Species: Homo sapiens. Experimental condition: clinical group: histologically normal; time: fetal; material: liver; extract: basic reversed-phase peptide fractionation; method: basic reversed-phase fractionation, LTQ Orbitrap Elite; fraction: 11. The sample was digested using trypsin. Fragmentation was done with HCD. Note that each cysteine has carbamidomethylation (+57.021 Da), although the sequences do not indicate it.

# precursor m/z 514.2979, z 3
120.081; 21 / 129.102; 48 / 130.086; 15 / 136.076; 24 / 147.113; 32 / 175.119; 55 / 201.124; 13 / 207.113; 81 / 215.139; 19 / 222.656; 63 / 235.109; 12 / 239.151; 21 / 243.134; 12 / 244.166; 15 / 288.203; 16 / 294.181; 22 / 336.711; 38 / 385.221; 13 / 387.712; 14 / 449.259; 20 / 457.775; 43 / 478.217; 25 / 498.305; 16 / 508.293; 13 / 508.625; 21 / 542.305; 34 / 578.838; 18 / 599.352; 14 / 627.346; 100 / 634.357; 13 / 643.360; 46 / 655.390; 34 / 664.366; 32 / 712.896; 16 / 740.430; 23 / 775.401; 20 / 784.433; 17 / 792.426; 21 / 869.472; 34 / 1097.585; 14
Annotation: y1 +R = 175.119 | y2 +L = 288.203 | y3(2+) +R = 222.656 | y5(2+) +LD = 336.711 | y7(2+) +LE = 457.775 | y9(2+) +LE = 578.838 | y10(2+) +E = 643.360 | b3 +VRE = 385.221 | b4 +L = 498.305 | b5 +E = 627.346 | b6 +L = 740.430 | b7 +E = 869.472 | b9 +LD = 1097.585 | y4-NH3 = 542.305 | y5-NH3 = 655.390 | y6-NH3 = 784.433 | y7-NH3(2+) = 449.259 | y10-H2O(2+) = 634.357 | y11-NH3(2+) = 712.896 | b2-NH3 = 239.151 | b2-NH3(2+) = 120.081 | a5 = 599.352 | precursor-H2O(3+) = 508.293 | precursor-NH3(3+) = 508.625 | internal EL-CO = 215.139 | internal EL = 243.134
Matches: {"VRELELELDRLR": "99%"}
Chemical formula: C66H117N21O21; Monoisotopic mass: 1539.8733 Da; Cleavages seen: 9 of 11